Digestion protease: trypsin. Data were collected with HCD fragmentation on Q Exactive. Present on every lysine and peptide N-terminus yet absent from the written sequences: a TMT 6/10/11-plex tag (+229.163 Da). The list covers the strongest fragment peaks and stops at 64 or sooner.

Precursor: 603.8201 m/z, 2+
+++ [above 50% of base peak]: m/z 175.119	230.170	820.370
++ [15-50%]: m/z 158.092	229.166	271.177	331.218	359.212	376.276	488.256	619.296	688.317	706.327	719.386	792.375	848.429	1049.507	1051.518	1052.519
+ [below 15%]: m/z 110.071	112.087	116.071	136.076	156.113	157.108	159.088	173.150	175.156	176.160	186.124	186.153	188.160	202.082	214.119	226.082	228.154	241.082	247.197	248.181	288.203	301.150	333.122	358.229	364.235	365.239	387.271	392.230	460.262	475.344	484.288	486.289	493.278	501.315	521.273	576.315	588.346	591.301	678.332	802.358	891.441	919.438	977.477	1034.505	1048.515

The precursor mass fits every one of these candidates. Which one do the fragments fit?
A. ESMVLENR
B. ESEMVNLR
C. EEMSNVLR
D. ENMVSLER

C
Matching the b and y ions to the spectrum gives 3 for A, 7 for B, 13 for C and 3 for D.

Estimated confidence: 99%
Peaks accounted for:
| m/z | ion |
|---|---|
| 112.087 | imm(R-NH3) |
| 157.108 | y1-H2O |
| 158.092 | y1-NH3 |
| 175.119 | y1 |
| 186.124 | NV-CO internal |
| 202.082 | SN internal |
| 214.119 | NV internal |
| 230.170 | cleaved tag |
| 271.177 | y2-NH3 |
| 288.203 | y2 |
| 301.150 | SNV internal |
| 331.218 | a1 |
| 333.122 | MSN internal |
| 359.212 | b1 |
| 387.271 | y3 |
| 460.262 | a2 |
| 484.288 | y4-NH3 |
| 488.256 | b2 |
| 501.315 | y4 |
| 588.346 | y5 |
| 591.301 | a3 |
| 619.296 | b3 |
| 678.332 | a4 |
| 688.317 | b4-H2O |
| 706.327 | b4 |
| 719.386 | y6 |
| 792.375 | a5 |
| 802.358 | b5-H2O |
| 820.370 | b5 |
| 848.429 | y7 |
| 891.441 | a6 |
| 919.438 | b6 |